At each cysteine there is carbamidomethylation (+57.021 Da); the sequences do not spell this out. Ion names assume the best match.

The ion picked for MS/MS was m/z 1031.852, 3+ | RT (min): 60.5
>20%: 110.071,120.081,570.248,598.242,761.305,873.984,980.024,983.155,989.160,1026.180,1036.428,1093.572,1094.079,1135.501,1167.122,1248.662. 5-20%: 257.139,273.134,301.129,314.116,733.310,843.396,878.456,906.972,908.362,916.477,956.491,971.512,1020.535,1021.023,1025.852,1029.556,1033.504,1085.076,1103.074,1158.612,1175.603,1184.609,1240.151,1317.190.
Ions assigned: 843.396 y_6 | 873.984 y_14 2+ | 980.024 y_16 2+ +PD | 1029.556 y_17 2+ +V | 1167.122 y_19 2+ +FQ | 1248.662 y_20 2+ +Y | 1317.190 y_21 2+ +H | 314.116 b_3 +[-17.0265]-QAM | 598.242 b_5 +FH | 761.305 b_6 +Y | 1036.428 b_8 +FQ | 1135.501 b_9 +V | 971.512 y_16-NH3 2+ | 1085.076 y_18-NH3 2+ | 1158.612 y_19-NH3 2+ | 570.248 a_5 | 733.310 a_6 | 1025.852 p-H2O 3+ | 1026.180 p-NH3 3+ | 273.134 int(HY-CO) | 301.129 int(HY) | 110.071 imm H | 120.081 imm F
Rank 1: [-17.0265]-QAMFHYFQVPDRLGILTHLYRDFDK
Probability: 90%
Modified residues: cyclisation to pyroglutamate on the N-terminus; Chemical formula: C145H209N37O37S; Matched intensity: 70%; Cleavages seen: 8 of 24; Source protein: N-acetyl-D-glucosamine kinase (NAGK, Q9UJ70); Taxon: Homo sapiens; Residues the ladder does not order: Q1-M3, F7-Q8, P10-D11, R12-L19, Y20-K25

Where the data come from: The sample originates from Homo sapiens. The digest was prepared with trypsin. The technique used to fragment the peptides was HCD.